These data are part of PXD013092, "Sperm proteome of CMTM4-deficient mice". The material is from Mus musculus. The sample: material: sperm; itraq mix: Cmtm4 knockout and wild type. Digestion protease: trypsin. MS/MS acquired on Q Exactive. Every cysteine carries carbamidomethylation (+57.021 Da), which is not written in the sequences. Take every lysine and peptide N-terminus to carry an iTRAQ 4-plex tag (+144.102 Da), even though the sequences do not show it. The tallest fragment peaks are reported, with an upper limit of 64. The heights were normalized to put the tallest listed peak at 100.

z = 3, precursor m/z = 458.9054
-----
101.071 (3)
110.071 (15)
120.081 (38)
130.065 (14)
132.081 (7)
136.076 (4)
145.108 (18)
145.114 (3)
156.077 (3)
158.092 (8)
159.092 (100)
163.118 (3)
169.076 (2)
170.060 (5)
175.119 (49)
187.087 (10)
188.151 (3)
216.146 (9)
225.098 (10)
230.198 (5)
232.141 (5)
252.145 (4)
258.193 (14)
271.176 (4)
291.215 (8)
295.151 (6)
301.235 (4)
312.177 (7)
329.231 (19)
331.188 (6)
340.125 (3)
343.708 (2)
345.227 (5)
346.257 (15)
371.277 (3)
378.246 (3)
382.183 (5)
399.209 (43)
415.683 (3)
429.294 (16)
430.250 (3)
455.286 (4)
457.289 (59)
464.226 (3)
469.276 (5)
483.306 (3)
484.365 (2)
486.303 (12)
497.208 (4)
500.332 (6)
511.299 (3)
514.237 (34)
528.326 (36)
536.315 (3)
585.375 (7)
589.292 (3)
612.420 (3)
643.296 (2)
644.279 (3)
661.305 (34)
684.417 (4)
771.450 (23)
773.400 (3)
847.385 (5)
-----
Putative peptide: LAQAWFN(deam)SHR
Match confidence: high, 99%
Other possibilities: none close
PTMs: deamidation on N7
Molecular formula: C60[13C]3H91N18[15N]O16
Calculated mass: 1373.6962 Da
Precursor error: -1.3 ppm
Bond coverage: 9 of 9
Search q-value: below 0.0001
Observed mass: 1373.694 Da
Residues the ladder does not order: none
Fragment ions:
-----
101.071 (3) "immonium Q"
110.071 (15) "immonium H"
120.081 (38) "immonium F"
130.065 (14) "unknown"
132.081 (7) "unknown"
136.076 (4) "unknown"
145.108 (18) "cleaved tag"
145.114 (3) "unknown"
156.077 (3) "unknown"
158.092 (8) "y1-NH3"
159.092 (100) "immonium W"
163.118 (3) "unknown"
169.076 (2) "unknown"
170.060 (5) "unknown"
175.119 (49) "y1"
187.087 (10) "unknown"
188.151 (3) "unknown"
216.146 (9) "unknown"
225.098 (10) "int. SH"
230.198 (5) "a1"
232.141 (5) "unknown"
252.145 (4) "unknown"
258.193 (14) "b1"
271.176 (4) "unknown"
291.215 (8) "unknown"
295.151 (6) "y2-NH3"
301.235 (4) "a2"
312.177 (7) "y2"
329.231 (19) "b2"
331.188 (6) "unknown"
340.125 (3) "int. N(deam)SH"
343.708 (2) "unknown"
345.227 (5) "unknown"
346.257 (15) "unknown"
371.277 (3) "unknown"
378.246 (3) "unknown"
382.183 (5) "y3-NH3"
399.209 (43) "y3"
415.683 (3) "y6-NH3^2+"
429.294 (16) "a3"
430.250 (3) "unknown"
455.286 (4) "unknown"
457.289 (59) "b3"
464.226 (3) "unknown"
469.276 (5) "unknown"
483.306 (3) "unknown"
484.365 (2) "unknown"
486.303 (12) "unknown"
497.208 (4) "y4-NH3"
500.332 (6) "a4"
511.299 (3) "b4-NH3"
514.237 (34) "y4"
528.326 (36) "b4"
536.315 (3) "unknown"
585.375 (7) "unknown"
589.292 (3) "unknown"
612.420 (3) "unknown"
643.296 (2) "y5-H2O"
644.279 (3) "y5-NH3"
661.305 (34) "y5"
684.417 (4) "unknown"
771.450 (23) "unknown"
773.400 (3) "unknown"
847.385 (5) "y6"
-----